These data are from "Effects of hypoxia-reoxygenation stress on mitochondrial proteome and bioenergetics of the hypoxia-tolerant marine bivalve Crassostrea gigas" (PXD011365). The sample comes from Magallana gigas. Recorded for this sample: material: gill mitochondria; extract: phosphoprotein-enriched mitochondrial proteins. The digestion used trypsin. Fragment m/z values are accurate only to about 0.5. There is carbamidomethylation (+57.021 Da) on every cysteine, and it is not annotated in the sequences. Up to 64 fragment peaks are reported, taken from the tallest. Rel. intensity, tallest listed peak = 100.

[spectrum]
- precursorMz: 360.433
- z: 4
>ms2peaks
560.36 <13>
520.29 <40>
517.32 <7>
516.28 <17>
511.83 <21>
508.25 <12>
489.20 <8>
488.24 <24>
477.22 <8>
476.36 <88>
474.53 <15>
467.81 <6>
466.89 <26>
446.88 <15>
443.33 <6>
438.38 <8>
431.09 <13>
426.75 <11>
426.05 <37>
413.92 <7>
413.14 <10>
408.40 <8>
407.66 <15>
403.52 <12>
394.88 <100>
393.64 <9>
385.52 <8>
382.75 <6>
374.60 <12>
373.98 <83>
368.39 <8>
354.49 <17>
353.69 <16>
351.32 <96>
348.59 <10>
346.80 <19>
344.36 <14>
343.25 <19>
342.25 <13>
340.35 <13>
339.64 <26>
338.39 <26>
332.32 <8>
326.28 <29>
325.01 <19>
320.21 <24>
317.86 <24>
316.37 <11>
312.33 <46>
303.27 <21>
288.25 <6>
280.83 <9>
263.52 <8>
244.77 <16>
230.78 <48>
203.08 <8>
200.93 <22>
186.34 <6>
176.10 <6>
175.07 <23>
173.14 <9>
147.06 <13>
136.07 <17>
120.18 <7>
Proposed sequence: YRPAYLDHFEK (high)
Modifications: none
Intensity explained: 39%
Bond coverage: 7 of 10
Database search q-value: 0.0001
Matched peaks: 120.18 = immonium F, 136.07 = immonium Y, 147.06 = y1, 244.77 = b4^2, 320.21 = b2, 326.28 = b5^2, 338.39 = y5^2, 373.98 = y9^3 or b6-H2O^2, 382.75 = b6^2, 394.88 = y6^2, 426.05 = y10^3, 476.36 = y7^2, 488.24 = b4, 489.20 = b4 isotope, 511.83 = y8^2, 560.36 = y4 or y9^2